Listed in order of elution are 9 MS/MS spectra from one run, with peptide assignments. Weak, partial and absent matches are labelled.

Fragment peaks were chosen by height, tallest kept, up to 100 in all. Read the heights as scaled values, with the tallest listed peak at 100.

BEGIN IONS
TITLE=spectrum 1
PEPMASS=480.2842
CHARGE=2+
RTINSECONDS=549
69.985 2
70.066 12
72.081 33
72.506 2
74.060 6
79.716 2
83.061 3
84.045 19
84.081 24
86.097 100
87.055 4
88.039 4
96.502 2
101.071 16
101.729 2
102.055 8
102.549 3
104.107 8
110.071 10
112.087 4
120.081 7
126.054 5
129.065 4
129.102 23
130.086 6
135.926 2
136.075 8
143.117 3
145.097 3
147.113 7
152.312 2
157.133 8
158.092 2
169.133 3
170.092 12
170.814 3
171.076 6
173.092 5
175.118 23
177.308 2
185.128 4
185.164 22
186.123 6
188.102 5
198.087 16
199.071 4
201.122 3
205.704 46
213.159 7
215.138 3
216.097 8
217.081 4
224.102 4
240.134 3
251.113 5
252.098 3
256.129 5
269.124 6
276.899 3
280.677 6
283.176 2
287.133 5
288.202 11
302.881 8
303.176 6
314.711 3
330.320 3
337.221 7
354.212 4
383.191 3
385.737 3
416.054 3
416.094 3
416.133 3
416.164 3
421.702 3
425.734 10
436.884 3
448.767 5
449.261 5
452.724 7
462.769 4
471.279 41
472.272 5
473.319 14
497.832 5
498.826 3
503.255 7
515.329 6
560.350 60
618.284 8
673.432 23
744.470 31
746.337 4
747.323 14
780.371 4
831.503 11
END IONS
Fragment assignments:
  175.118 y1
  288.202 y2
  473.319 y3
  560.350 y4
  280.677 y4 2+
  673.432 y5
  337.221 y5 2+
  744.470 y6
  831.503 y7
  216.097 b2
  287.133 b3
  158.092 y1-NH3
  198.087 b2-H2O
  199.071 b2-NH3
  269.124 b3-H2O
  383.191 b4-NH3
  101.071 a1
  188.102 a2
  471.279 precursor-H2O 2+
  157.133 int AL-CO
  185.128 int AL
  201.122 int LS
  84.045 imm(Q-NH3)
  86.097 imm(L/I)
  112.087 imm(R-NH3)
Best candidate: QSALSK(+57.02)LR 90%
From protein: Methylcrotonoyl-CoA carboxylase subunit alpha, mitochondrial (Mccc1, Q99MR8); Position in protein: 441-448; Species: Mus musculus; Precursor neutral mass: 958.554 Da

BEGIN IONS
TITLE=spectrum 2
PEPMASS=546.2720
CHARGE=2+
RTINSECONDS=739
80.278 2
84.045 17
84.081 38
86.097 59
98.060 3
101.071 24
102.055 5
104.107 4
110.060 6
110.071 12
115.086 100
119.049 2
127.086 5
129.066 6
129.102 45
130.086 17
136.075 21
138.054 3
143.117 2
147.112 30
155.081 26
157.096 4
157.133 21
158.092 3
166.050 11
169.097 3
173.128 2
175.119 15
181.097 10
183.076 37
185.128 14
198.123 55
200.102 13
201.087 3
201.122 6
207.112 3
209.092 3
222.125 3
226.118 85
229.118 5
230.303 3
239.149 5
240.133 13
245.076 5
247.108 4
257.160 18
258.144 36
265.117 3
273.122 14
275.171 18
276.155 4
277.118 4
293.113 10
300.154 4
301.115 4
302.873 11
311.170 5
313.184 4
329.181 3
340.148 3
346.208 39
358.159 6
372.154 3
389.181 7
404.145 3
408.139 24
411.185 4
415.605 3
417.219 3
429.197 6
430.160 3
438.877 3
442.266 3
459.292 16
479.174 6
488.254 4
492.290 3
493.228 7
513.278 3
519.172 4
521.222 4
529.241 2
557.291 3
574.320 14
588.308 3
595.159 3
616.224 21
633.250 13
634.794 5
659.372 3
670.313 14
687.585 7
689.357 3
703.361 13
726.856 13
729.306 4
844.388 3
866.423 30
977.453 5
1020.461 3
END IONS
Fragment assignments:
  147.112 y1
  275.171 y2
  346.208 y3
  459.292 y4
  574.320 y5
  703.361 y6
  866.423 y7
  98.060 b1
  226.118 b2
  389.181 b3
  633.250 b5
  129.102 y1-H2O
  130.086 y1-NH3
  257.160 y2-H2O
  258.144 y2-NH3
  329.181 y3-NH3
  442.266 y4-NH3
  557.291 y5-NH3
  977.453 y8-NH3
  209.092 b2-NH3
  372.154 b3-NH3
  616.224 b5-NH3
  729.306 b6-NH3
  198.123 a2
  157.133 int IA-CO
  185.128 int IA
  200.102 int AQ
  201.122 int DI-CO
  229.118 int DI
  245.076 int ED
  265.117 int YE-CO
  293.113 int YE
  300.154 int DIA
  313.184 int IAQ
  340.148 int EDI-H2O
  358.159 int EDI
  408.139 int YED
  429.197 int EDIA
  521.222 int YEDI
  84.045 imm(E-H2O)
  84.081 imm(K-NH3)
  86.097 imm(L/I)
  101.071 imm(Q)
  102.055 imm(E)
  136.075 imm(Y)
Best candidate: (+26.02)-AQYEDIAQK 90%
Precursor neutral mass: 1090.529 Da

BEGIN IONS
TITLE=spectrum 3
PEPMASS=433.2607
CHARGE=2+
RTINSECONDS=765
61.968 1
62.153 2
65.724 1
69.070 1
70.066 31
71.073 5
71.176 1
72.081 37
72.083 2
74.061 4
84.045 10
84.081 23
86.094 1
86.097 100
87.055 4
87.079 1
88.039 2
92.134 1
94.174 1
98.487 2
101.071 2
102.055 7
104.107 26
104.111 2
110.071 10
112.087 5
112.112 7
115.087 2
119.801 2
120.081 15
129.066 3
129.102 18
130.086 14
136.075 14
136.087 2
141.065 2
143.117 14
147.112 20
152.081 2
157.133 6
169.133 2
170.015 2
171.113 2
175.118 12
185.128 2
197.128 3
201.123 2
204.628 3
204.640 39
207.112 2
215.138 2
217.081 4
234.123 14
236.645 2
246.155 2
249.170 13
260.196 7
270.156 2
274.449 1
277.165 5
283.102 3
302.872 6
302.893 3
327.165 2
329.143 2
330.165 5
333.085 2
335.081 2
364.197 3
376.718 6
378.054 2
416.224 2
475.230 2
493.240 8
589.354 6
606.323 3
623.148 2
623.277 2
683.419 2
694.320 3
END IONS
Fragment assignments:
  147.112 y1
  260.196 y2
  589.354 y5
  277.165 b2
  364.197 b3
  493.240 b4
  606.323 b5
  129.102 y1-H2O
  130.086 y1-NH3
  475.230 b4-H2O
  112.112 a1
  249.170 a2
  330.165 int SEI
  84.045 imm(E-H2O)
  84.081 imm(K-NH3)
  86.097 imm(L/I)
  102.055 imm(E)
  110.071 imm(H)
Best candidate: (+26.02)-IHSEILK 50%
Precursor neutral mass: 864.507 Da

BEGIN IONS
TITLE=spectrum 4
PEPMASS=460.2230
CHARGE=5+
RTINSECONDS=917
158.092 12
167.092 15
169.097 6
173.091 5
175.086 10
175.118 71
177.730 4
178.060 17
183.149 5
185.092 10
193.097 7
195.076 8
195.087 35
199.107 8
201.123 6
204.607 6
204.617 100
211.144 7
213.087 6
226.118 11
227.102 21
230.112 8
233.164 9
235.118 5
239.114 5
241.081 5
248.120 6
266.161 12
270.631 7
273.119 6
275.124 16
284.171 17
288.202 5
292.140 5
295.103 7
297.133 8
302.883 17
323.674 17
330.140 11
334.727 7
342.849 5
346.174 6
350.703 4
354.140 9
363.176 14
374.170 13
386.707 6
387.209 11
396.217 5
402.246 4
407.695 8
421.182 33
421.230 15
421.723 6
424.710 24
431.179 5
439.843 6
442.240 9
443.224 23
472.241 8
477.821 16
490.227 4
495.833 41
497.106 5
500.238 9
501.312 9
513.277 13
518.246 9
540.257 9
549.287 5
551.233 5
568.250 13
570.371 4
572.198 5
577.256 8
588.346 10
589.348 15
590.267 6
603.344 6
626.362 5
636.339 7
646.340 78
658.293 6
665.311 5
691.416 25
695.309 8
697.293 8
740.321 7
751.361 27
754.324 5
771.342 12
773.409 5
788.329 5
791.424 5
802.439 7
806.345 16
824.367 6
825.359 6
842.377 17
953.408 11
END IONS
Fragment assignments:
  284.171 y2
  421.230 y3
  549.287 y4
  646.340 y5
  323.674 y5 2+
  195.087 b2
  292.140 b3
  421.182 b4
  568.250 b5
  697.293 b6
  266.161 y2-H2O
  167.092 a2
  540.257 a5
  354.140 int HTD
  363.176 int PQH
  374.170 int PEF
  500.238 int PQHH
Best candidate: GHPEFEAGNVHTDFIPQHHK 99%
From protein: Methylcrotonoyl-CoA carboxylase subunit alpha, mitochondrial (Mccc1, Q99MR8); Position in protein: 471-490; Species: Mus musculus; Precursor neutral mass: 2296.079 Da

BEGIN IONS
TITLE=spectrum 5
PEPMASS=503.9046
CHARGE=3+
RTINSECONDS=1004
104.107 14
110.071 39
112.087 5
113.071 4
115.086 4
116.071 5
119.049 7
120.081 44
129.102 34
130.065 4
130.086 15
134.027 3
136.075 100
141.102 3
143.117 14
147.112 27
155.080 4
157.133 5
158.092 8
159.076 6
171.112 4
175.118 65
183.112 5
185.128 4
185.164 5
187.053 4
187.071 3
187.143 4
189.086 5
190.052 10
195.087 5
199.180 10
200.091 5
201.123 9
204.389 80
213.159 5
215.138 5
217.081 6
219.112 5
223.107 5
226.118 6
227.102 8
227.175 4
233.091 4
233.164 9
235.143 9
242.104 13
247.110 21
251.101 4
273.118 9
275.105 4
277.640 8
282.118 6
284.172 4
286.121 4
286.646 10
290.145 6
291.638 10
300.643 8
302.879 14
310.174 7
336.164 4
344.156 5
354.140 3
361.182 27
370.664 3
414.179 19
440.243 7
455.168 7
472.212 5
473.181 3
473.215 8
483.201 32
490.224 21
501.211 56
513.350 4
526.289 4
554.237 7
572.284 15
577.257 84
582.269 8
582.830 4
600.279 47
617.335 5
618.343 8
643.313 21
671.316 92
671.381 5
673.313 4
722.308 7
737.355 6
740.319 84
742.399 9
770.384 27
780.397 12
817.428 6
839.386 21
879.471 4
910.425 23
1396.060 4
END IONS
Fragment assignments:
  175.118 y1
  290.145 y2
  361.182 y3
  490.224 y4
  577.257 y5
  740.319 y6
  370.664 y6 2+
  839.386 y7
  910.425 y8
  501.211 b5
  600.279 b6
  671.316 b7
  770.384 b8
  158.092 y1-NH3
  273.118 y2-NH3
  344.156 y3-NH3
  472.212 y4-H2O
  722.308 y6-H2O
  187.053 b2-H2O
  286.121 b3-H2O
  414.179 b4-H2O
  483.201 b5-H2O
  582.269 b6-H2O
  473.215 a5
  572.284 a6
  143.117 int VA-CO
  159.076 int AD-CO
  171.112 int VA
  187.071 int AD
  189.086 int SE-CO
  217.081 int SE
  223.107 int YS-CO
  233.091 int YS-H2O
  251.101 int YS
  112.087 imm(R-NH3)
  136.075 imm(Y)
Best candidate: M(+15.99)GVQS(-18.01)VAVYSEADR 45%
Precursor neutral mass: 1508.692 Da

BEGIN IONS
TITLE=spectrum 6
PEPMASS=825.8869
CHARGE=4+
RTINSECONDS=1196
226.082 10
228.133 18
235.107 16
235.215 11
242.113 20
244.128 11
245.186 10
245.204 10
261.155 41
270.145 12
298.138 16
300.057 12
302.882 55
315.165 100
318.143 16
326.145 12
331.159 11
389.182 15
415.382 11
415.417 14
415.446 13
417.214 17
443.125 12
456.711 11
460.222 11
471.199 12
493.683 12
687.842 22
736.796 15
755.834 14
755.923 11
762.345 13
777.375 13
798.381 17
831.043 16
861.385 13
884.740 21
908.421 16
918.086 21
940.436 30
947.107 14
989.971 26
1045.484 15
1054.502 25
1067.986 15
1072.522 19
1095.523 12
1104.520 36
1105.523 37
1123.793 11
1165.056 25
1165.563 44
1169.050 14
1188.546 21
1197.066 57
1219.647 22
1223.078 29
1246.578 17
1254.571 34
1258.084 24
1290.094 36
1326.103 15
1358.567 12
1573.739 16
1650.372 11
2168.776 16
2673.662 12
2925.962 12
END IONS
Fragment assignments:
  261.155 y2
  326.145 y6 2+
  940.436 y16 2+
  989.971 y17 2+
  1104.520 y19 2+
  1197.066 y21 2+
  798.381 y21 3+
  1254.571 y22 2+
  1290.094 y23 2+
  315.165 b3
  244.128 y2-NH3
  1573.739 y14-CH4SO
  1045.484 y18-NH3 2+
  1072.522 y19-CH4SO 2+
  1095.523 y19-H2O 2+
  1165.056 y21-CH4SO 2+
  1188.546 y21-NH3 2+
  298.138 b3-NH3
  331.159 int STAA
  1165.563 y21-CH4SO 2+ 13C
Best candidate: SQVFSTAADGQTQVEIKVC(+57.02)QGEREM(+15.99)AGDNK with an M+1 precursor 90%
From protein: Stress-70 protein, mitochondrial (Hspa9, P38647); Position in protein: 469-498; Species: Mus musculus; Precursor neutral mass: 3299.518 Da (M+1 peak)

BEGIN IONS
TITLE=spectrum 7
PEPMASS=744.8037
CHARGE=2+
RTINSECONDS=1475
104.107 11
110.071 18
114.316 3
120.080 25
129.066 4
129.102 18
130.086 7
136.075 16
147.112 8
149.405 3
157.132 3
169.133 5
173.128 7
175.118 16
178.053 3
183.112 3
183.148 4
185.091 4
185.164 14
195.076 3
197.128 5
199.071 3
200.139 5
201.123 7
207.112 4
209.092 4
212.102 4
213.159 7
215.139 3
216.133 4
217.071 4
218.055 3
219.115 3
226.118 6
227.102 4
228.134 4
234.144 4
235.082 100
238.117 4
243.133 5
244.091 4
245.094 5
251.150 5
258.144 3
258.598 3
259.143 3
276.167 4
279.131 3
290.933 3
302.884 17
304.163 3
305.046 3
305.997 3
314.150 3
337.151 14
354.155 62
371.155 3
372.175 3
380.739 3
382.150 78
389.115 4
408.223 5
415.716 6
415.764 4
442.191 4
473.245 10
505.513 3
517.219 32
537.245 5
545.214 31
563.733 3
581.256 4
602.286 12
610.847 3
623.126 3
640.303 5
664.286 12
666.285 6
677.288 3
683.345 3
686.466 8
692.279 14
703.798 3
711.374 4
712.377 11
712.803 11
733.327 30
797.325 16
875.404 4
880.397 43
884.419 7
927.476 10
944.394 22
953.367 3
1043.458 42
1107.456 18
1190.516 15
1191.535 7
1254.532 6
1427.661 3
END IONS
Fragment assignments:
  175.118 y1
  276.167 y2
  537.245 y4
  666.285 y5
  797.325 y6
  944.394 y7
  1107.456 y8
  1254.532 y9
  235.082 b2
  382.150 b3
  545.214 b4
  692.279 b5
  473.245 y4-CH4SO
  602.286 y5-CH4SO
  733.327 y6-CH4SO
  880.397 y7-CH4SO
  1043.458 y8-CH4SO
  217.071 b2-H2O
  218.055 b2-NH3
  354.155 a3
  517.219 a4
  664.286 a5
  712.803 precursor-CH4SO 2+
  110.071 imm(H)
  120.080 imm(F)
  136.075 imm(Y)
Best candidate: HN(-17.03)FYFMEM(+15.99)NTR 75%
Precursor neutral mass: 1487.593 Da

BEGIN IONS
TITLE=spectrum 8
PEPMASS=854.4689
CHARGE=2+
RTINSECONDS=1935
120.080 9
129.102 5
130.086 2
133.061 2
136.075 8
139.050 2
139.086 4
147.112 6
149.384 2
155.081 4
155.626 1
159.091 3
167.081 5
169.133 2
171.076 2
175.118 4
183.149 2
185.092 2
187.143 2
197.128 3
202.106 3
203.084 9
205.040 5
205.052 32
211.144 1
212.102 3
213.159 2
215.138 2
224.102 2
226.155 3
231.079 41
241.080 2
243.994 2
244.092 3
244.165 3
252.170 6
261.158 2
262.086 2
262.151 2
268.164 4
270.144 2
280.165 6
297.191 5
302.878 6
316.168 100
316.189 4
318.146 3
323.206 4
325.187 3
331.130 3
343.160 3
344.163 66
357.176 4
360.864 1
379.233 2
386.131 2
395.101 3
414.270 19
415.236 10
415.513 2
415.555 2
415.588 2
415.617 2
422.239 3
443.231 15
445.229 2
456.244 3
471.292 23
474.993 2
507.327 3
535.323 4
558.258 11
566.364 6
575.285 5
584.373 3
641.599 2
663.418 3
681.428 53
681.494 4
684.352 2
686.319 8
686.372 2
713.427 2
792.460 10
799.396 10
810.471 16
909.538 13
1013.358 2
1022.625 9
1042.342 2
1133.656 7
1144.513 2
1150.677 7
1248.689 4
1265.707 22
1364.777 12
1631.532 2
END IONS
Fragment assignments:
  147.112 y1
  414.270 y4
  471.292 y5
  584.373 y6
  681.428 y7
  810.471 y8
  909.538 y9
  1022.625 y10
  1150.677 y11
  1265.707 y12
  1364.777 y13
  231.079 b2
  344.163 b3
  443.231 b4
  558.258 b5
  686.319 b6
  799.396 b7
  129.102 y1-H2O
  130.086 y1-NH3
  792.460 y8-H2O
  1133.656 y11-NH3
  1248.689 y12-NH3
  167.081 b2-CH4SO
  280.165 b3-CH4SO
  379.233 b4-CH4SO
  203.084 a2
  316.168 a3
  415.236 a4
  155.081 int GP
  183.149 int PL-CO
  211.144 int PL
  212.102 int GPG
  213.159 int LV
  244.092 int DQ
  268.164 int PLG
  325.187 int LGPG
  343.160 int VDQ
  357.176 int DQL
  422.239 int PLGPG
  456.244 int LVDQ
  535.323 int PLGPGI
Best candidate: (+26.02)-M(+15.99)GLVDQLVEPLGPGIK 90%
From protein: Trifunctional enzyme subunit alpha, mitochondrial (Hadha, Q8BMS1); Position in protein: 215-230; Species: Mus musculus; Precursor neutral mass: 1706.923 Da

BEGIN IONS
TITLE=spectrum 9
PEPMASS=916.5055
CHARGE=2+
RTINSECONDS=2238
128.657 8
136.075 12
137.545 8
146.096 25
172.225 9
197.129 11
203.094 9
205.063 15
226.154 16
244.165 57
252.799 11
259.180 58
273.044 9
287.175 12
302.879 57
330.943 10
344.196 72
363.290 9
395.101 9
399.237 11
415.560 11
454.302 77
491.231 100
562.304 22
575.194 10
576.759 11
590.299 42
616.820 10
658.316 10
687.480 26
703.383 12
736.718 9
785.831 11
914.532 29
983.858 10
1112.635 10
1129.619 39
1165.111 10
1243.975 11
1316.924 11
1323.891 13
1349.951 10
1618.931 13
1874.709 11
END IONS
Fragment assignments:
  244.165 y2
  454.302 y4
  914.532 y8
  1129.619 y11
  287.175 b2
  344.196 b3
  491.231 b4
  590.299 b5
  703.383 b6
  226.154 y2-H2O
  259.180 a2
  562.304 a5
  197.129 int VP
  205.063 int GM(+15.99)
  136.075 imm(Y)
Best candidate: (+26.02)-LFGM(+15.99)VLGSAPYTVPLPK 90%
From protein: MICOS complex subunit Mic60 (Immt, Q8CAQ8); Position in protein: 85-101; Species: Mus musculus; Precursor neutral mass: 1830.996 Da

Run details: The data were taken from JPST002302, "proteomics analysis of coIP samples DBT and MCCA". The sample was taken from Mus musculus. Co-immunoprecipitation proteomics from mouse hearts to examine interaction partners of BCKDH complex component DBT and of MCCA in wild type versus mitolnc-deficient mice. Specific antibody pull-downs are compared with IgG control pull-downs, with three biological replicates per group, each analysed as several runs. Sample details: treatment: anti-MCCA antibody pull-down. The digest was prepared with trypsin. Instrument and fragmentation method: Q Exactive, HCD.